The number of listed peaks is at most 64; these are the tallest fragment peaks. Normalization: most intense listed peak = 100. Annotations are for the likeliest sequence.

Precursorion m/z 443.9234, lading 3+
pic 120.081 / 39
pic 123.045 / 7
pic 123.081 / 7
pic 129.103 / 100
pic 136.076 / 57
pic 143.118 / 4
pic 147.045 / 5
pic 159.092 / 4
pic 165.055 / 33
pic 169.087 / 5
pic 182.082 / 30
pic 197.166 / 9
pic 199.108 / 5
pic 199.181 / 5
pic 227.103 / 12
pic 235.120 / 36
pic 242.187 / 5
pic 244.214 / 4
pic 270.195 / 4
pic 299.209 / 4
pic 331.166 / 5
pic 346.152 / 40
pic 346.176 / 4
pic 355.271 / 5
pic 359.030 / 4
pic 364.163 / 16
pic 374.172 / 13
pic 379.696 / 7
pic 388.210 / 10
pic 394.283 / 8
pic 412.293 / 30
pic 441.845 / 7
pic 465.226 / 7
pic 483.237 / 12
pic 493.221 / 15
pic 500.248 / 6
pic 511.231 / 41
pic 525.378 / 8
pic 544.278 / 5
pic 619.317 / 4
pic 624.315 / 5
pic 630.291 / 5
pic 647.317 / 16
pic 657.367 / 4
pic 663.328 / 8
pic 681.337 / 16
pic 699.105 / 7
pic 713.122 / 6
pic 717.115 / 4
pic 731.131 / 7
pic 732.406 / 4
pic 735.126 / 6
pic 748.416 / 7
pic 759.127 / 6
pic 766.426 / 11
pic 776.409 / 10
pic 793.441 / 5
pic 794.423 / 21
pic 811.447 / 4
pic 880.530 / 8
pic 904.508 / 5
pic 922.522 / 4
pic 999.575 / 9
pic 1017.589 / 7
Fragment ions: y1+ at 182.082, b2+ at 235.120, b3+ at 364.163, b4+ at 511.231, b5+ at 624.315, b6+ at 681.337, b7+ at 794.423, b8+ at 922.522, b3-H2O+ at 346.152, b4-H2O+ at 493.221, b6-H2O+ at 663.328, b7-H2O+ at 776.409, b8-H2O+ at 904.508, b9-H2O+ at 1017.589, a4+ at 483.237, a7+ at 766.426, int PE-CO at 199.108, int PE at 227.103, int IK at 242.187, int GIK at 299.209, int IKI at 355.271, int PEF at 374.172, int IGIK at 412.293, int PEFIG at 544.278, int PEFIGI at 657.367, Imm-F at 120.081, Imm-Y at 136.076
Sequences that fit: {"HPEFIGIKIIY": 0.99}
Chemical formula: C66H100N14O15
Theoretical neutral mass: 1328.7493 Da
Precursor error: -0.7 ppm
Cleavages seen: 8 of 10
From protein: Adenosine deaminase 2 (ADA2, Q9NZK5)
Protein positions: 280-290
Organism: Homo sapiens
Observed mass: 1328.748 Da

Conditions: Sample species: Homo sapiens. Conditions of this sample: material: lung tumor tissue; clinical group: non-small cell lung carcinoma; extract: MHC class I immunoprecipitation (W6/32), eluted peptides. Protease treatment was omitted before the peptides were measured. For these measurements the instrument was orbitrap.